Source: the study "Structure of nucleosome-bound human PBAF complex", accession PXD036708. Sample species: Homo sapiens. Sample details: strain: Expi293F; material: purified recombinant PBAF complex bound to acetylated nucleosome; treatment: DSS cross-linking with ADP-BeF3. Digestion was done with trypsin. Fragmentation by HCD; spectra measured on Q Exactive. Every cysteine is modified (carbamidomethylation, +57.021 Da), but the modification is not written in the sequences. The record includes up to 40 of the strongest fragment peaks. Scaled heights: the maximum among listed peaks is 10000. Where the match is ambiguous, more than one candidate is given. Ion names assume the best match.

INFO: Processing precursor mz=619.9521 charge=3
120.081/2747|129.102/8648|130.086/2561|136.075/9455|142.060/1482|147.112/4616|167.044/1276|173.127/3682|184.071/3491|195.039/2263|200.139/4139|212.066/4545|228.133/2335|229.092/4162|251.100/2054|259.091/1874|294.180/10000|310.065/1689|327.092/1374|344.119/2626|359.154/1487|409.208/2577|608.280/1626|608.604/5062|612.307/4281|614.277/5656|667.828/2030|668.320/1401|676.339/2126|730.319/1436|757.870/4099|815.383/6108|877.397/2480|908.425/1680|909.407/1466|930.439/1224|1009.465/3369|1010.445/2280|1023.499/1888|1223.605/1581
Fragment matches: imm(F) at 120.08, y1-H2O at 129.10, y1-NH3 at 130.09, imm(Y) at 136.08, y1 at 147.11, b2-NH3 at 212.07, b2 at 229.09, internal EE at 259.09, y2 at 294.18, b3-NH3 at 327.09, b3 at 344.12, internal KDN[+0.9840] at 359.15, y3 at 409.21, y10++ at 612.31, prec-NH3+++ at 614.28, y11++ at 676.34, y12++ at 757.87, y13++ at 815.38, y8 at 1023.50, y10 at 1223.61
Peptide call: NNDYQSIEELKDN[+0.9840]FK 99%
Molecular formula: C80H120N20O31
Mass error: -4.5 ppm
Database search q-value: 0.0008
From protein: Bromodomain-containing protein 7 (BRD7, Q9NPI1)
Species: Homo sapiens
Neutral mass: 1856.834 Da
Stretches of unproven order: S6-I7, E8-D12